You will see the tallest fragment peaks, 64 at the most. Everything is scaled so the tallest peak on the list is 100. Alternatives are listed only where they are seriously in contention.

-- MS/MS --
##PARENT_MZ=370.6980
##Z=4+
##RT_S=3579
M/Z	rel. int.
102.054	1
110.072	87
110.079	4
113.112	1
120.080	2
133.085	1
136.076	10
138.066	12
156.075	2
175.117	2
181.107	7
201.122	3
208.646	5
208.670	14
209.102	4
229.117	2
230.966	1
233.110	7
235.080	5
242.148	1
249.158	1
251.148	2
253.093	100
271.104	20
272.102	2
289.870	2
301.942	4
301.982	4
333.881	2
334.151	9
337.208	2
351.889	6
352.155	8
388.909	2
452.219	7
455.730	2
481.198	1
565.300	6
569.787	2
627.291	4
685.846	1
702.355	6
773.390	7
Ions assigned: y1 +R at 175.117, y3 +YN at 452.219, y4 +L at 565.300, y5 +H at 702.355, y6 +A at 773.390, y7++ +H at 455.730, y9++ +DL at 569.787, y10++ +D at 627.291, internal DDLH at 481.198, immonium H at 110.072, immonium Y at 136.076
ID: ILDDLHAHLYNR (99%)
Modifications: none | Formula: C66H102N20O19 | Calculated monoisotopic mass: 1478.7630 Da | Error: -0.1 ppm | Share of listed intensity explained: 36% | Backbone bonds with an ion: 8 of 11 | Residues the ladder does not order: D4-L5, Y10-N11

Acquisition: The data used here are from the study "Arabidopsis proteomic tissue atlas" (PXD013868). The sample was obtained from Arabidopsis thaliana. Conditions of this sample: strain: Columbia-0; genotype: wild type. Proteolytic enzyme: trypsin. Measured on Q Exactive HF (HCD).